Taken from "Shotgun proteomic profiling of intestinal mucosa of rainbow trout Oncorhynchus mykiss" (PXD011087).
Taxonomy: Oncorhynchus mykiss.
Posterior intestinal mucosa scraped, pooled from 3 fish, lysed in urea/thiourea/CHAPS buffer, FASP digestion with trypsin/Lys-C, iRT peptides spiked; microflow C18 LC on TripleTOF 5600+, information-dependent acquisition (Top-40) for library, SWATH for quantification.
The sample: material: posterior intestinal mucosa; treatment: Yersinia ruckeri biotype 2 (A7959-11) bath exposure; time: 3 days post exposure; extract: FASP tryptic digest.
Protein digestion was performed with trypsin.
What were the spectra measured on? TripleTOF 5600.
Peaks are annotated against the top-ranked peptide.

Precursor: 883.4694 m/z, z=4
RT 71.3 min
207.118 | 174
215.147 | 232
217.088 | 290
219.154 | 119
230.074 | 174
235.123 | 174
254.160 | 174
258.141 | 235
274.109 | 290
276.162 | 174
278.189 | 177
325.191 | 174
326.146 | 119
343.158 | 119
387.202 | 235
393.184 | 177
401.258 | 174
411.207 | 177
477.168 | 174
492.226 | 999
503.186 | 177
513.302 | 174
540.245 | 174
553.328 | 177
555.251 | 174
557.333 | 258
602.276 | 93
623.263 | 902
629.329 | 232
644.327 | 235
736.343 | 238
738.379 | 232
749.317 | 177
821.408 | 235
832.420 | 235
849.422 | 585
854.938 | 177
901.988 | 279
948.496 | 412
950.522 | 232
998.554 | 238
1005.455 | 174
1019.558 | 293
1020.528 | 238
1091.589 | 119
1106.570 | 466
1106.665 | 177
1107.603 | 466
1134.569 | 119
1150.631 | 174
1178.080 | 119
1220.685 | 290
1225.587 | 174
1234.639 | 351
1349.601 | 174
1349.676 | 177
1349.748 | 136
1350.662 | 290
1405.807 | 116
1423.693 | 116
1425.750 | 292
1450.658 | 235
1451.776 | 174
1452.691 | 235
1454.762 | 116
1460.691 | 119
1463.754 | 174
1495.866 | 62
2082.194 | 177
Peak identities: 492.226 y4 | 623.263 y5 | 736.343 y6 | 849.422 y7 | 948.496 y8 | 1019.558 y9 | 1106.570 y10 | 1234.639 y12 | 1349.676 y13 | 557.333 b5 | 1091.589 b21^2+ | 1454.762 b29^2+ | 258.141 y2-18 | 832.420 y7-17 | 901.988 b18-18^2+ | 393.184 internal-PHGT
Top candidate: LKPAFIKPHGTVTAANSSFLTDGASAVLIMSEEK
Match confidence: 90%
Calculated monoisotopic mass: 3529.8491 Da | Precursor mass error: -0.2 ppm | Share of listed intensity explained: 37% | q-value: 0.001 | Precursor neutral mass: 3529.848 Da | Order not shown by the fragments: L1-F5, I6-T21, G23-A24, S31-K34